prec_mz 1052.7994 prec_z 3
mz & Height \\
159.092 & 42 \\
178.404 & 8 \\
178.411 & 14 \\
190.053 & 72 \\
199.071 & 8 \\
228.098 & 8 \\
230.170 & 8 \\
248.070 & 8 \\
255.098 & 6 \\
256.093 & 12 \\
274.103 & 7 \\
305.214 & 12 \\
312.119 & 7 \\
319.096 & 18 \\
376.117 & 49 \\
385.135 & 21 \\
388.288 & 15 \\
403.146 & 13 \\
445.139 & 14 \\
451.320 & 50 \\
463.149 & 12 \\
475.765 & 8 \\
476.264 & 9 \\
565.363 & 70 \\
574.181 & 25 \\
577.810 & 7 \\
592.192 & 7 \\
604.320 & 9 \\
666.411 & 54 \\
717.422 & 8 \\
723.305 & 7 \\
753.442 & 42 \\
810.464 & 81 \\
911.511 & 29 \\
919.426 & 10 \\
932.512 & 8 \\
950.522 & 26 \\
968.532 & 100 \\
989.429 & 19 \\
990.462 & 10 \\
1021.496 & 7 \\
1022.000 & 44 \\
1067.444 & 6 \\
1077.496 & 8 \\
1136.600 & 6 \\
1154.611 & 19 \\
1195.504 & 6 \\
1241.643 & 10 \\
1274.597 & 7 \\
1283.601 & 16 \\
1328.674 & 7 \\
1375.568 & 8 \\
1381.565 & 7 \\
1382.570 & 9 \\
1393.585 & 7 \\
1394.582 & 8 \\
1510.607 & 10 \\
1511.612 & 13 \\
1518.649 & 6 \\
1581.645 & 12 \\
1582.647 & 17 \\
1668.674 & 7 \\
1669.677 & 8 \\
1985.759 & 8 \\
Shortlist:
1) [Acetyl]-M[Oxidation]EGSEPVAAHQGEEASC[Carbamidomethyl]SSWGTGSTNK[TMTpro] - 99%
Molecular formula: C122[13C]7H199N35[15N]2O51S2
Theoretical neutral mass: 3155.3733 Da
Mass error: +1.0 ppm
Matched intensity: 79%
Backbone bonds with an ion: 21 of 26
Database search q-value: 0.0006
From protein: Ubiquitin-like modifier-activating enzyme 6 (UBA6, A0AVT1)
Location: 1-27
Neutral mass: 3155.376 Da
Fragment matches:
| m/z | ion |
|---|---|
| 968.532 | y7 |
| 810.464 | y5 |
| 190.053 | b1 |
| 565.363 | y2 |
| 666.411 | y3 |
| 451.320 | y1 |
| 376.117 | b3 |
| 753.442 | y4 |
| 159.092 | Imm-W |
| 911.511 | y6 |
| 950.522 | y7-H2O |
| 574.181 | b5-H2O |
| 1154.611 | y8 |
| 319.096 | b2 |
| 1582.647 | b15 13C |
| 445.139 | b4-H2O |
| 403.146 | int(EGSE) |
| 1511.612 | b14 13C |
| 463.149 | b4 |
| 1581.645 | b15 |
| 256.093 | int(EGS-H2O) |
| 305.214 | intact tag |
| 1241.643 | y9 |
| 1510.607 | b14 |
| 1382.570 | b13 13C |
| 604.320 | int(PVAAHQ) |
| 476.264 | int(PVAAH) |
| 1669.677 | b16 13C |
| 248.070 | int(SC[Carbamidomethyl]) |
| 1985.759 | b19-NH3 |
| 475.765 | y7-H2O++ |
| 592.192 | b5 |
| 274.103 | int(EGS) |
| 1328.674 | y10 |
| 1381.565 | b13 |
| 312.119 | b3-CH4SO |
| 1274.597 | y22-NH3++ |
| 577.810 | y8++ |
| 1668.674 | b16 |
| 1195.504 | b11 |
| 1067.444 | b10 |
| 255.098 | b2-CH4SO |
| 1136.600 | y8-H2O |

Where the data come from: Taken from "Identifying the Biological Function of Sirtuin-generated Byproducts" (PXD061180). Taxonomy: Homo sapiens. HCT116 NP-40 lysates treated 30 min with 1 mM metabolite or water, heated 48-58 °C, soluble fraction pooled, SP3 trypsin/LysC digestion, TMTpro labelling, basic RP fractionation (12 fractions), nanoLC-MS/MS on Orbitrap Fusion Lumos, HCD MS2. Experimental condition: strain: HCT116; material: cell lysate; extract: soluble fraction after 48-58 °C heat gradient; multiplexed treatments: water control, O-acetyl-ADP-ribose, ADP-ribose, nicotinamide, NAD, AMP (1 mM each). The sample was digested using trypsin. Note that the data were acquired on Orbitrap Fusion Lumos with HCD fragmentation.